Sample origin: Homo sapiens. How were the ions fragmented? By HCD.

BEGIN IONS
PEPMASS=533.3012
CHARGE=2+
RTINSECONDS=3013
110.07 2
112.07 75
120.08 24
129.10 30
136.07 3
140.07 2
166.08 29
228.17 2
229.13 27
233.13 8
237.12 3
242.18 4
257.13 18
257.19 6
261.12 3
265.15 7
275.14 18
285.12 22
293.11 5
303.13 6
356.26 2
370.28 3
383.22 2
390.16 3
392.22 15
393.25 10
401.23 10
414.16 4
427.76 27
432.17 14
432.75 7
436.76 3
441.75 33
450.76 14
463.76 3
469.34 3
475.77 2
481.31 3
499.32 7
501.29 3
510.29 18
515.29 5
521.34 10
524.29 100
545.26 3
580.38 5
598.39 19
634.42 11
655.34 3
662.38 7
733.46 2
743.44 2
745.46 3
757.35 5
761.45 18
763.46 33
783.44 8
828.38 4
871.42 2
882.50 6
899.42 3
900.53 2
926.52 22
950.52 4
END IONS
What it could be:
#1 [Acetyl]-PYEIKKVF	almost certain
Calculated mass: 1064.5906 Da | Intensity explained: 69% | Backbone bonds with an ion: 7 of 7 | From protein: WD repeat-containing protein 1 (WDR1, O75083) | Location: 2-9 | Taxon: Homo sapiens | Stretches of unproven order: none
Assignments: 524.29 = precursor-H2O^2+, 112.07 = a1, 763.46 = y6, 441.75 = b7-H2O^2+, 166.08 = y1, 120.08 = imm F, 285.12 = b2-H2O, 926.52 = y7, 275.14 = a2, 392.22 = b6-H2O^2+, 450.76 = b7^2+, 432.17 = b3, 634.42 = y5, 393.25 = y3, 521.34 = y4, 401.23 = b6^2+, 783.44 = b6-H2O, 265.15 = y2, 499.32 = internal-EIKK, 303.13 = b2, 257.19 = internal-KK, 882.50 = b7-H2O, 293.11 = internal-YE, 242.18 = internal-IK, 414.16 = b3-H2O, 745.46 = y6-H2O, 655.34 = b5-H2O, 463.76 = y7^2+, 469.34 = internal-IKKV, 545.26 = b4, 136.07 = imm Y, 370.28 = internal-IKK, 356.26 = internal-KKV, 228.17 = internal-KV, 140.07 = b1